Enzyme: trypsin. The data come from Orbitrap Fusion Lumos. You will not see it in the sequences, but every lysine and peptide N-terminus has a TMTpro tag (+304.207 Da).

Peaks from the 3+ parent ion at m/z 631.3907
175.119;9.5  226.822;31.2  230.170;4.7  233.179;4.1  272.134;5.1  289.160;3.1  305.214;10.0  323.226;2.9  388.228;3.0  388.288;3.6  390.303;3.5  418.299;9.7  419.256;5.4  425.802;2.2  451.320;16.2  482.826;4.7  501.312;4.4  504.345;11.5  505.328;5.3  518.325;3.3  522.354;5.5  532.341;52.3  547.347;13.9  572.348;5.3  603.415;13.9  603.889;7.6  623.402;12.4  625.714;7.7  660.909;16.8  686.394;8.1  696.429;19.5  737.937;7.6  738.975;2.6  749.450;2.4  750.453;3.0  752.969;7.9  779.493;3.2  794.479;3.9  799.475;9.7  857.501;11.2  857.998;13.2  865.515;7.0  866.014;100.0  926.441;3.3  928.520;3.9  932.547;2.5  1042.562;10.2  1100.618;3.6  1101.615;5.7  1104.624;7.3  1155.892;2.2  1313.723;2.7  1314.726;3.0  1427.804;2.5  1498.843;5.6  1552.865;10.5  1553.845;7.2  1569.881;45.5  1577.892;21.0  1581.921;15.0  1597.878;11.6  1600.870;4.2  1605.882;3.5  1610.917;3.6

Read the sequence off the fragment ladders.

Since the precursor at m/z 631.3907 has charge 3+, its neutral mass is 1891.150 Da.

y series, read from the C-terminus, beginning at water plus a proton (19.018):
y1 175.119: +156.101 = R
y2 289.160: +114.041 = N
y3 388.228: +99.068 = V
y4 501.312: +113.084 = L/I
y5 572.348: +71.036 = A
y6 686.394: +114.046 = N
y7 799.475: +113.081 = L/I
y8 928.520: +129.045 = E
y9 1042.562: +114.042 = N
Subtract the last y ion from the whole peptide (MH+): 849.60 = a mass that would fit K(+304.21) + L/I, after taking off the terminal +304.21

So far the sequence reads {849.60}NELNALVNR, with masses in place of the unread parts. L is written for L/I.

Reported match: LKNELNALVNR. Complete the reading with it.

849.60 = [+304.2071]-LK[+304.2071] (calculated 849.593)
Total: 1891.150 Da calculated, 1891.150 Da from the precursor.

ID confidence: firm
Fragment assignments: 175.119: y1; 272.134: y2-NH3; 289.160: y2; 305.214: whole tag; 388.228: y3; 390.303: a1; 418.299: b1; 425.802: b2^2; 482.826: b3^2; 501.312: y4; 547.347: b4^2; 572.348: y5; 603.889: b5^2; 625.714: precursor-NH3^3; 660.909: b6^2; 686.394: y6; 696.429: b7^2; 737.937: y10^2; 752.969: b8^2; 799.475: y7; 928.520: y8; 1042.562: y9